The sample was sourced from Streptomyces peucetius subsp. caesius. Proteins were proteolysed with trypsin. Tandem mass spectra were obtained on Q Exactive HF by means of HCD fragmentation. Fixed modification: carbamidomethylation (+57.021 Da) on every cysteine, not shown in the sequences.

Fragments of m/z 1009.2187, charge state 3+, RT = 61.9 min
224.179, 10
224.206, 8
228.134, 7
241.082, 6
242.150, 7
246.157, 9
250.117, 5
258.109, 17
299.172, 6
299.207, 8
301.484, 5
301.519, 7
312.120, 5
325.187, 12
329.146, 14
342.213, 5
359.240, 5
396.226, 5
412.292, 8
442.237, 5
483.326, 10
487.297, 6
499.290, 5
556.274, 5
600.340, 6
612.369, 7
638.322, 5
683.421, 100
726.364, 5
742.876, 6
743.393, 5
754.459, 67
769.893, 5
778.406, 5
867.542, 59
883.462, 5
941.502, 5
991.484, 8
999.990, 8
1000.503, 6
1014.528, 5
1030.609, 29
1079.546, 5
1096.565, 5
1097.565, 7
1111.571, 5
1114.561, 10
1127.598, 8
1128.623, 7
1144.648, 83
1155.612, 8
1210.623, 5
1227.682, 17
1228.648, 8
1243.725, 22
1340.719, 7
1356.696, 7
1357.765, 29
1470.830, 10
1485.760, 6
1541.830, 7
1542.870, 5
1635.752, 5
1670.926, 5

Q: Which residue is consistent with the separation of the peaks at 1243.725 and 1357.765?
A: Subtraction gives 114.040, which matches the residue mass of asparagine (N) (114.043).

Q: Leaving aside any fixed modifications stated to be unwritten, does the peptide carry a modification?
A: The answer is no.

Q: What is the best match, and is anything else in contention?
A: {"IGKLAETDNATIQEALNVNYLAPVQIAR": 0.99}

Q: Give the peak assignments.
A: y2 (246.157) | y3 (359.240) | y4 (487.297) | y6 (683.421) | y6++ (342.213) | y7 (754.459) | y8 (867.542) | y9 (1030.609) | y10 (1144.648) | y11 (1243.725) | y12 (1357.765) | y13 (1470.830) | y15 (1670.926) | b3 (299.207) | b4 (412.292) | b5 (483.326) | b6 (612.369) | b11 (1114.561) | b12 (1227.682) | b14++ (742.876) | b15++ (778.406) | b18++ (941.502) | y10-NH3 (1127.598) | y12-NH3 (1340.719) | b11-H2O (1096.565) | b11-NH3 (1097.565) | b12-NH3 (1210.623) | b15-NH3++ (769.893) | b17-NH3++ (883.462) | int LN (228.134) | int IQ (242.150) | int QE (258.109) | int ALN (299.172) | int PVQ (325.187) | int QEA (329.146) | int APVQ (396.226)